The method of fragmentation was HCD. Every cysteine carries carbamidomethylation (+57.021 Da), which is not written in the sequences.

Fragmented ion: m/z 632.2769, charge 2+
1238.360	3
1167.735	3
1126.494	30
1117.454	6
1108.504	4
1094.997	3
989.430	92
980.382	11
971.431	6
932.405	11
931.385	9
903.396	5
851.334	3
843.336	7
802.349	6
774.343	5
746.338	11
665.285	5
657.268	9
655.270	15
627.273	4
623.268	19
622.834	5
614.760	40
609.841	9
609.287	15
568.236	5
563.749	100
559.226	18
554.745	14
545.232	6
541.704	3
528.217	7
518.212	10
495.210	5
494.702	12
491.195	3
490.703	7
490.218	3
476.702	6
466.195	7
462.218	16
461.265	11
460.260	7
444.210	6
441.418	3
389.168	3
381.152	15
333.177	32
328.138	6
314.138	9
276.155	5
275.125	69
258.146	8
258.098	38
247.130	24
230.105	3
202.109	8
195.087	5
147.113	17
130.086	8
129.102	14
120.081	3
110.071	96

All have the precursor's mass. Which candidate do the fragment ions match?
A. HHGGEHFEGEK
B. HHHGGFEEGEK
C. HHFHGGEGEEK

Which one? A, HHGGEHFEGEK.

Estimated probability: 0.99
Peak identities:
imm H	110.071
imm F	120.081
y1-H2O	129.102
y1-NH3	130.086
y1	147.113
internal HG	195.087
a2	247.130
y2-H2O	258.146
b2	275.125
y2	276.155
b3-H2O	314.138
b6^2+	328.138
y3	333.177
internal HGGE	381.152
b4	389.168
y4-H2O	444.210
y4	462.218
b8^2+	466.195
a5	490.218
b9^2+	494.702
b5	518.212
y10-H2O^2+	554.745
b10^2+	559.226
y10^2+	563.749
y5	609.287
precursor-H2O^2+	623.268
a6	627.273
b6	655.270
y6	746.338
b8	931.385
y8	932.405
y9-H2O	971.431
y9	989.430
b10	1117.454
y10	1126.494